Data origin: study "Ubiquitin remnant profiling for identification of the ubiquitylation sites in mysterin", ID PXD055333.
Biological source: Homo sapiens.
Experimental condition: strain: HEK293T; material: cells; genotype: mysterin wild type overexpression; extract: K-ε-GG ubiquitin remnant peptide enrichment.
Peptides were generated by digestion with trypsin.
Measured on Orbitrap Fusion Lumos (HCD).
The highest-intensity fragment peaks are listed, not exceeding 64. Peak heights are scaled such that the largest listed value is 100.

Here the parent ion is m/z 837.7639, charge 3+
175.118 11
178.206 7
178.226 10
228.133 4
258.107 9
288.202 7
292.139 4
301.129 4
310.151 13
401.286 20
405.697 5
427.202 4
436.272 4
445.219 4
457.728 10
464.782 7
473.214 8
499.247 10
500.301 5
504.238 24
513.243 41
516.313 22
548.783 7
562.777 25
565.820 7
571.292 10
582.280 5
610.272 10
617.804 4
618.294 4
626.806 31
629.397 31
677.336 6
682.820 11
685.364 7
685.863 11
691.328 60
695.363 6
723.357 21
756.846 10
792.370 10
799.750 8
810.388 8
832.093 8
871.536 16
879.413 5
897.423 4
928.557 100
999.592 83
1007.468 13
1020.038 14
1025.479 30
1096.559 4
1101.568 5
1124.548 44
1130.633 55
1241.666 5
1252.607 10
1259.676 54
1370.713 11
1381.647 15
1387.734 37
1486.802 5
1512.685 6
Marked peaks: 175.12 is y1; 288.20 is y2; 401.29 is y3; 516.31 is y4; 629.40 is y5; 871.54 is y6; 436.27 is y6++; 928.56 is y7; 464.78 is y7++; 999.59 is y8; 500.30 is y8++; 1130.63 is y9; 565.82 is y9++; 1259.68 is y10; 1387.73 is y11; 1486.80 is y12; 1020.04 is y17++; 1101.57 is y18++; 310.15 is b3; 473.21 is b4; 610.27 is b5; 723.36 is b6; 810.39 is b7; 405.70 is b7++; 897.42 is b8; 1025.48 is b9; 513.24 is b9++; 1124.55 is b10; 562.78 is b10++; 1252.61 is b11; 626.81 is b11++; 1381.65 is b12; 691.33 is b12++; 1512.69 is b13; 756.85 is b13++; 792.37 is b14++; 1241.67 is y10-H2O; 1370.71 is y11-NH3; 685.36 is y11-H2O++; 685.86 is y11-NH3++; 292.14 is b3-H2O; 879.41 is b8-H2O; 1007.47 is b9-H2O; 504.24 is b9-H2O++; 617.80 is b11-H2O++; 618.29 is b11-NH3++; 682.82 is b12-NH3++; 445.22 is a4; 582.28 is a5; 695.36 is a6; 1096.56 is a10; 832.09 is p-NH3+++; 228.13 is int QV; 258.11 is int QE; 301.13 is int HY
Peptide: ATHYHLSSQVQEMAGK[GG]IDLLR (0.99)
Mass error: -0.0 ppm
Explained intensity: 93%
Bond coverage: 18 of 20
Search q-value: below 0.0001
Source protein: E3 ubiquitin-protein ligase RNF213 (RNF213, Q63HN8)
Protein positions: 1208-1228
Taxon: Homo sapiens
Precursor neutral mass: 2510.270 Da
Residues whose order the peaks leave open: A1-H3